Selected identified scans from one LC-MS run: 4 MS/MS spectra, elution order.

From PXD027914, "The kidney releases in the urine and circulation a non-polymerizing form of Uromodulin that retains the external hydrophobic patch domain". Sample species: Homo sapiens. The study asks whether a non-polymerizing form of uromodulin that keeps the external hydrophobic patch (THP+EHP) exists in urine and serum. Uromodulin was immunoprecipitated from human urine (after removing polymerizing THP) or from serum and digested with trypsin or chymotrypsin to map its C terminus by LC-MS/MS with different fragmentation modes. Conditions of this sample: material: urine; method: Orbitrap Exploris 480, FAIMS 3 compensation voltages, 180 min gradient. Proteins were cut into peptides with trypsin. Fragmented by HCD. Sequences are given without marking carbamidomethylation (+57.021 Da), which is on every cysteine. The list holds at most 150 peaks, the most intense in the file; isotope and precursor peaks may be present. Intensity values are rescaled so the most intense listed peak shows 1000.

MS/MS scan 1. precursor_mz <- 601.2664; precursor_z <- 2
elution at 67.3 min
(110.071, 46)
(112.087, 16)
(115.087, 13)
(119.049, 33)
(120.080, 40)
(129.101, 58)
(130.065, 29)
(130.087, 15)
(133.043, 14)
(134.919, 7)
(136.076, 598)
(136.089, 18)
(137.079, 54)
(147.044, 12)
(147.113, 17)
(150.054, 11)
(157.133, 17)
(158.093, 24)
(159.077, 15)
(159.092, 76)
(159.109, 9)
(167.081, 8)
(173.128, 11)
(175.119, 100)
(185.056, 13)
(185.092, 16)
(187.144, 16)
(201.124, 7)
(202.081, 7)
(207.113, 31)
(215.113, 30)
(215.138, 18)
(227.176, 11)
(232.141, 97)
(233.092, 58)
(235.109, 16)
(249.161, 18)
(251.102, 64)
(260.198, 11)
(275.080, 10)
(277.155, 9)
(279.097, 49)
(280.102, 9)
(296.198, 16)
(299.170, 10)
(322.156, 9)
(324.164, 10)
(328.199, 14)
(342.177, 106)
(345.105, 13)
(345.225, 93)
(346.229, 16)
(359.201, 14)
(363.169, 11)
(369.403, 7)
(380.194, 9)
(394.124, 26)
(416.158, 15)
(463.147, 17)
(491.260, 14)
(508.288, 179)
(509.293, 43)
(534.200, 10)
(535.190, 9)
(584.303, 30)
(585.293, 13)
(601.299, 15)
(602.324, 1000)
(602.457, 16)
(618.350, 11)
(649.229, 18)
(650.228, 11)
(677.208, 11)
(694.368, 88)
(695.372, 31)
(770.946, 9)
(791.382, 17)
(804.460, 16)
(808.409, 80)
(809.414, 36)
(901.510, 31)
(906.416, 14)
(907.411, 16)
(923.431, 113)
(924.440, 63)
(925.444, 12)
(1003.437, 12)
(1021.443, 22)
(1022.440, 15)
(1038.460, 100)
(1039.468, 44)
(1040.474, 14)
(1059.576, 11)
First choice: YDDNWYLGR
Match probability: 99%
Mods: none | Mass error: -1.4 ppm | Matched intensity: 52% | Protein match: Nectin-2 (NECTIN2, Q92692) | Protein positions: 268-276 | Observed mass: 1200.518 Da | Order taken from the database: none
Peak assignments: 175.119 y1, 232.141 y2, 345.225 y3, 508.288 y4, 694.368 y5, 808.409 y6, 923.431 y7, 1038.460 y8, 279.097 b2, 394.124 b3, 158.093 y1-NH3, 215.113 y2-NH3, 328.199 y3-NH3, 491.260 y4-NH3, 791.382 y6-NH3, 906.416 y7-NH3, 1021.443 y8-NH3, 251.102 a2, 249.161 internal YL-CO, 277.155 internal YL, 345.105 internal DDN, 416.158 internal DNW, 112.087 imm R-NH3, 136.076 imm Y, 159.092 imm W, 137.079 imm Y isotope, 280.102 b2 isotope, 346.229 y3 isotope, 509.293 y4 isotope, 695.372 y5 isotope, 809.414 y6 isotope, 907.411 y7-NH3 isotope, 924.440 y7 isotope, 925.444 y7 2nd isotope, 1022.440 y8-NH3 isotope, 1039.468 y8 isotope, 1040.474 y8 2nd isotope

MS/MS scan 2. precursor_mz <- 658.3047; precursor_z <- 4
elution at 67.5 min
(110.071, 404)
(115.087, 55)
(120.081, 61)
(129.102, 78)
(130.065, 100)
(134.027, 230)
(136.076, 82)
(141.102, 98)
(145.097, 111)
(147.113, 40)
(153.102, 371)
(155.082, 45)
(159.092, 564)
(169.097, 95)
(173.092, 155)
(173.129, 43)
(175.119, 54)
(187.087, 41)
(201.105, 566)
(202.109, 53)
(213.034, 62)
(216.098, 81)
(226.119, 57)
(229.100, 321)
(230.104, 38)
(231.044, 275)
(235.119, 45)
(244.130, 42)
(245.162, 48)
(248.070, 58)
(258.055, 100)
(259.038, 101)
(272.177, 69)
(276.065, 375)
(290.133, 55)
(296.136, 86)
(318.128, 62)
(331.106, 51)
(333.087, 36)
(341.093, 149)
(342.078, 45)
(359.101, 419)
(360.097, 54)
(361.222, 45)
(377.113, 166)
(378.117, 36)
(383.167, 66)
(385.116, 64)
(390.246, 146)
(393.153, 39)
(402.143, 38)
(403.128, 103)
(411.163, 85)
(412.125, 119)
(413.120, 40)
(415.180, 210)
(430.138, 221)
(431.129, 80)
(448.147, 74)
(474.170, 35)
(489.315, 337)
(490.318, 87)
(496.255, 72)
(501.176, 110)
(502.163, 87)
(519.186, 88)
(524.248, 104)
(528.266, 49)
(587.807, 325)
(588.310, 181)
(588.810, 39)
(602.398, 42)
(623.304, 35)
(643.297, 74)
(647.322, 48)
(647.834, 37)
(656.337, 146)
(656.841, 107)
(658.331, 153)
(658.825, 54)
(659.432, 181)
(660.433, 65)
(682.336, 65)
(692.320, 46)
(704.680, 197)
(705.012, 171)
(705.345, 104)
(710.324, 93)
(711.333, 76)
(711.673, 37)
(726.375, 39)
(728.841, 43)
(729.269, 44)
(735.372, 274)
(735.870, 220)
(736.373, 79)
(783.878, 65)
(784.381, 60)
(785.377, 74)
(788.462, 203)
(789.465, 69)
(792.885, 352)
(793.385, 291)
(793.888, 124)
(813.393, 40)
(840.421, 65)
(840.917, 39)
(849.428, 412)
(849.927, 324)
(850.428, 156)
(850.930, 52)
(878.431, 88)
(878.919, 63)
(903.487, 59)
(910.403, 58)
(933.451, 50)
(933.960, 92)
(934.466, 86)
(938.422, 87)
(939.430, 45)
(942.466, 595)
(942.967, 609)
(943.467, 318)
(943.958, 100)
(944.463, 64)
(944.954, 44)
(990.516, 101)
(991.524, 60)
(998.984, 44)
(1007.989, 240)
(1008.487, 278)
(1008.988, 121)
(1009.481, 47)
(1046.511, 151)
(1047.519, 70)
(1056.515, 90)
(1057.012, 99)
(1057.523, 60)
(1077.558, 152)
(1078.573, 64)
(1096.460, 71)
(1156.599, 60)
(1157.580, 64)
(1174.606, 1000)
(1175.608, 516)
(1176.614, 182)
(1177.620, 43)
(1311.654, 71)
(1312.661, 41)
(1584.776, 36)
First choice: CN(deam)TAAPMWLN(deam)GTHPSSDEGIVSRK
Match probability: 99%
Mods: deamidation on N2 and deamidation on N10 | Mass error: -0.1 ppm | Matched intensity: 76% | Protein match: Uromodulin (UMOD, P07911) | Protein positions: 223-246 | Observed mass: 2629.190 Da | Order taken from the database: C1-N2, G11-T12, E18-G19, S22-R23
Peak assignments: 147.113 y1, 390.246 y3, 489.315 y4, 245.162 y4^2, 602.398 y5, 788.462 y7, 903.487 y8, 990.516 y9, 1077.558 y10, 1174.606 y11, 587.807 y11^2, 1311.654 y12, 656.337 y12^2, 735.372 y14^2, 1584.776 y15, 792.885 y15^2, 849.428 y16^2, 942.466 y17^2, 1007.989 y18^2, 1056.515 y19^2, 704.680 y19^3, 276.065 b2, 377.113 b3, 448.147 b4, 519.186 b5, 129.102 y1-H2O, 1156.599 y11-H2O, 1157.580 y11-NH3, 783.878 y15-H2O^2, 840.421 y16-H2O^2, 933.960 y17-NH3^2, 998.984 y18-H2O^2, 258.055 b2-H2O, 259.038 b2-NH3, 359.101 b3-H2O, 430.138 b4-H2O, 501.176 b5-H2O, 502.163 b5-NH3, 729.269 b7-H2O, 248.070 a2, 141.102 internal AP-CO, 145.097 internal TA-CO, 155.082 internal TA-H2O, 169.097 internal AP, 173.092 internal TA, 201.105 internal PM-CO, 226.119 internal TAA-H2O, 229.100 internal PM, 235.119 internal HP, 244.130 internal TAA, 290.133 internal MW-CO, 296.136 internal GTH, 318.128 internal MW, 411.163 internal N(deam)GTH, 415.180 internal PMW, 528.266 internal PMWL, 110.071 imm H, 159.092 imm W, 202.109 internal PM-CO isotope, 230.104 internal PM isotope, 378.117 b3 isotope, 490.318 y4 isotope, 588.310 y11^2 isotope, 588.810 y11^2 2nd isotope, 656.841 y12^2 isotope, 705.012 y19^3 isotope, 705.345 y19^3 2nd isotope, 735.870 y14^2 isotope, 736.373 y14^2 2nd isotope, 784.381 y15-H2O^2 isotope, 789.465 y7 isotope, 793.385 y15^2 isotope, 793.888 y15^2 2nd isotope, 840.917 y16-H2O^2 isotope, 849.927 y16^2 isotope, 850.428 y16^2 2nd isotope, 850.930 y16^2 3rd isotope, 934.466 y17-NH3^2 isotope, 942.967 y17^2 isotope, 943.467 y17^2 2nd isotope, 991.524 y9 isotope, 1008.487 y18^2 isotope, 1008.988 y18^2 2nd isotope, 1057.012 y19^2 isotope, 1057.523 y19^2 2nd isotope, 1175.608 y11 isotope, 1176.614 y11 2nd isotope, 1177.620 y11 3rd isotope, 1312.661 y12 isotope

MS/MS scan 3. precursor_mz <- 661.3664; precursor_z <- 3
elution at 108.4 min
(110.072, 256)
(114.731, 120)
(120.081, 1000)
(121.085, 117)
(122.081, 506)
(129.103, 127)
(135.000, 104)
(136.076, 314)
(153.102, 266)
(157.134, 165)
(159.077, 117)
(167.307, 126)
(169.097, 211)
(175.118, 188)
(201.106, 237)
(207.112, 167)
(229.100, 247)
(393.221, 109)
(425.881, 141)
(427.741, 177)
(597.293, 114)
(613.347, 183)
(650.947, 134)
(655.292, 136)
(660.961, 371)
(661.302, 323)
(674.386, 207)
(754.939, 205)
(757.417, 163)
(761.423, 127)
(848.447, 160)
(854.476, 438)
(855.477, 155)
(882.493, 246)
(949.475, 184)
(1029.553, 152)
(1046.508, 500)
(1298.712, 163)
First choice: FRGLPPVDFVPPIGVESR
Match probability: 90%
Mods: none | Mass error: -0.6 ppm | Matched intensity: 33% | Protein match: Mannosyl-oligosaccharide 1,2-alpha-mannosidase IA (MAN1A1, P33908) | Protein positions: 168-185 | Observed mass: 1981.077 Da | Order taken from the database: F1-D8, P12-S17
Peak assignments: 175.118 y1, 757.417 y7, 854.476 y8, 427.741 y8^2, 882.493 b8, 1029.553 b9, 613.347 b11^2, 120.081 imm F, 121.085 imm F isotope, 855.477 y8 isotope

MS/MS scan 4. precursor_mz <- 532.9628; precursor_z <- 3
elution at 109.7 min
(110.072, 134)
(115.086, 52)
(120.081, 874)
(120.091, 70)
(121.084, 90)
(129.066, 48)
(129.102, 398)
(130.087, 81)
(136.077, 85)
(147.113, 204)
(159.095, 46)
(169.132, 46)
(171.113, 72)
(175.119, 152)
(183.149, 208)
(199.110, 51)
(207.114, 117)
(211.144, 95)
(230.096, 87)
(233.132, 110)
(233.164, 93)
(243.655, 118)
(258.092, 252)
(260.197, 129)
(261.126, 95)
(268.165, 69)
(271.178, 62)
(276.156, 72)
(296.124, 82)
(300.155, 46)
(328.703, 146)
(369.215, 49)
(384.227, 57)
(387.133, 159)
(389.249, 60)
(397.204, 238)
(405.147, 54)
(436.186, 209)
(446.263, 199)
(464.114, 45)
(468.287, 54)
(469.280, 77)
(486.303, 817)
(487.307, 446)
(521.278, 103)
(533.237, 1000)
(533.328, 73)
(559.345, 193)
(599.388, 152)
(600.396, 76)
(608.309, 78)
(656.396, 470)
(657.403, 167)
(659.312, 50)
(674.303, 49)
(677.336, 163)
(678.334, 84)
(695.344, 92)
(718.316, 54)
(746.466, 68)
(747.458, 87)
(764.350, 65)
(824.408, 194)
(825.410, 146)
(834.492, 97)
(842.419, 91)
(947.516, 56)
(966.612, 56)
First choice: (carb)-INLHSSFVPLGELK
Match probability: 85%
Alternatives: anything else, 15%
Mods: carbamylation on the N-terminus | Mass error: -0.4 ppm | Matched intensity: 44% | Protein match: Pro-epidermal growth factor (EGF, P01133) | Protein positions: 283-296 | Observed mass: 1595.867 Da | Order taken from the database: I1-L3, G11-E12
Peak assignments: 147.113 y1, 260.197 y2, 446.263 y4, 559.345 y5, 656.396 y6, 328.703 y6^2, 384.227 b3, 521.278 b4, 608.309 b5, 695.344 b6, 842.419 b7, 130.087 y1-NH3, 677.336 b6-H2O, 824.408 b7-H2O, 129.102 a1, 171.113 internal LG, 183.149 internal PL-CO, 211.144 internal PL, 268.165 internal PLG, 300.155 internal LGE, 110.072 imm H, 120.081 imm F, 121.084 imm F isotope, 657.403 y6 isotope, 678.334 b6-H2O isotope, 825.410 b7-H2O isotope